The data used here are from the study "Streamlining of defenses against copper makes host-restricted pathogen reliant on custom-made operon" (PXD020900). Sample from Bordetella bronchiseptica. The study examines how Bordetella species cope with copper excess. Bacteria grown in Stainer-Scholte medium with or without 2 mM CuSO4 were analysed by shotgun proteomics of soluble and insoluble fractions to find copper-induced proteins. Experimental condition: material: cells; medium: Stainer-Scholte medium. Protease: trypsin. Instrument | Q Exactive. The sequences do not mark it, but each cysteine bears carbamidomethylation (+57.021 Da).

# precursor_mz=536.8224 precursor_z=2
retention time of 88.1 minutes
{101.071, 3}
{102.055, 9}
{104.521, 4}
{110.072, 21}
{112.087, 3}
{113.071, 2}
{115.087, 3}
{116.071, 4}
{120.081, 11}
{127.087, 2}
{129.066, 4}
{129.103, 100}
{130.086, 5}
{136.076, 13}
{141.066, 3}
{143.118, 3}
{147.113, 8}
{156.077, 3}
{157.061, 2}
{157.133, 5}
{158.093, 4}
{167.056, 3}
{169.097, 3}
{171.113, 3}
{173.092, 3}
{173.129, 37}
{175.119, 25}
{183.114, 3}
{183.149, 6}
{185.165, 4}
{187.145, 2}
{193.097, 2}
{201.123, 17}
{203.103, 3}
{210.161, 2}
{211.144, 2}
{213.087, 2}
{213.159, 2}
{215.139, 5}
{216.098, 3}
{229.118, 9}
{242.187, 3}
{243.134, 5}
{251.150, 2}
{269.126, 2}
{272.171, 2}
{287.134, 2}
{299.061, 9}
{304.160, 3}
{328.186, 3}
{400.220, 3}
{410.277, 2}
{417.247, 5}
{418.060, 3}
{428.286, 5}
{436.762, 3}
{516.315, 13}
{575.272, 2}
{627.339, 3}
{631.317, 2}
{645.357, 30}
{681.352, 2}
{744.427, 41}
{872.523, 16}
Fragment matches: [(175.119, "y1"), (304.160, "y2"), (417.247, "y3"), (516.315, "y4"), (645.357, "y5"), (744.427, "y6"), (872.523, "y7"), (436.762, "y7++"), (201.123, "b2"), (428.286, "b4"), (158.093, "y1-NH3"), (287.134, "y2-NH3"), (400.220, "y3-NH3"), (183.114, "b2-H2O"), (410.277, "b4-H2O"), (173.129, "a2"), (185.165, "internal-VL-CO"), (213.159, "internal-VL"), (215.139, "internal-LE-CO"), (229.118, "internal-VE"), (242.187, "internal-LK"), (243.134, "internal-LE"), (328.186, "internal-VEV"), (102.055, "immonium E"), (112.087, "immonium R-NH3")]
Proposed peptides:
* SLKVEVLER - near certain
Mods: none
Molecular formula: C47H85N13O15
Calculated monoisotopic mass: 1071.6288 Da
Error: +1.3 ppm
From protein: Probable cytosol aminopeptidase (pepA, Q7WD42)
Residues: 216-224
Species: Bordetella bronchiseptica